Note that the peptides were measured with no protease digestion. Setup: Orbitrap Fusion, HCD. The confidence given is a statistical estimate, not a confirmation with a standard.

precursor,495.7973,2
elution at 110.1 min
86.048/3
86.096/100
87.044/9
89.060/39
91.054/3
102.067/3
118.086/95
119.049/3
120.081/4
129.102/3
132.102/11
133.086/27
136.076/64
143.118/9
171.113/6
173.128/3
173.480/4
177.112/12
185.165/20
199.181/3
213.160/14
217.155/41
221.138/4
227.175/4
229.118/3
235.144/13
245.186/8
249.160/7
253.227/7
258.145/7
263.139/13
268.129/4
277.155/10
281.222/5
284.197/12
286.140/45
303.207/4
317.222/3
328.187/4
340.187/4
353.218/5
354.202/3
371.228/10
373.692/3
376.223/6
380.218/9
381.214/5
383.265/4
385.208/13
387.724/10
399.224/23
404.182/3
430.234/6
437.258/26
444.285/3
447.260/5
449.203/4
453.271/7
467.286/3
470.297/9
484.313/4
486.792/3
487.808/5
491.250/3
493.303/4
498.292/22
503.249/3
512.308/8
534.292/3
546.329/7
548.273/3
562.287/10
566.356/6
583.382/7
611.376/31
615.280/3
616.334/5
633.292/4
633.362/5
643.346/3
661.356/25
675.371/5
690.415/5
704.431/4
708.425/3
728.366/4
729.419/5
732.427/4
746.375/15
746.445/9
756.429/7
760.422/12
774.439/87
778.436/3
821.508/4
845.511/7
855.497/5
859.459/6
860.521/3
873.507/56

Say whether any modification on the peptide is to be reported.
No, none to report.

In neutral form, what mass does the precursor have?
Neutral mass = 2 × (m/z − 1.00728) = 989.580 Da.

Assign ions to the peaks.
118.086 is y1, 217.155 is y2, 380.218 is y3, 493.303 is y4, 778.436 is y7, 213.160 is b2, 328.187 is b3, 385.208 is b4, 498.292 is b5, 611.376 is b6, 774.439 is b7, 873.507 is b8, 760.422 is y7-H2O, 756.429 is b7-H2O, 855.497 is b8-H2O, 185.165 is a2, 470.297 is a5, 583.382 is a6, 746.445 is a7, 845.511 is a8, 486.792 is prec-H2O²⁺, 143.118 is GL-CO internal, 171.113 is GL internal, 199.181 is LL-CO internal, 227.175 is LL internal, 229.118 is LD internal, 235.144 is YV-CO internal, 249.160 is LY-CO internal, 263.139 is YV internal, 277.155 is LY internal, 284.197 is GLL internal, 286.140 is LDG internal, 376.223 is LYV internal, 399.224 is LDGL internal, 447.260 is GLLY internal, 86.096 is imm L/I, 136.076 is imm Y

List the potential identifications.
VLDGLLYVV
Confidence: high, 99%
Next best: none

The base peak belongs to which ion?
What appears at m/z 86.096 is imm L/I, namely the immonium ion of leucine or isoleucine.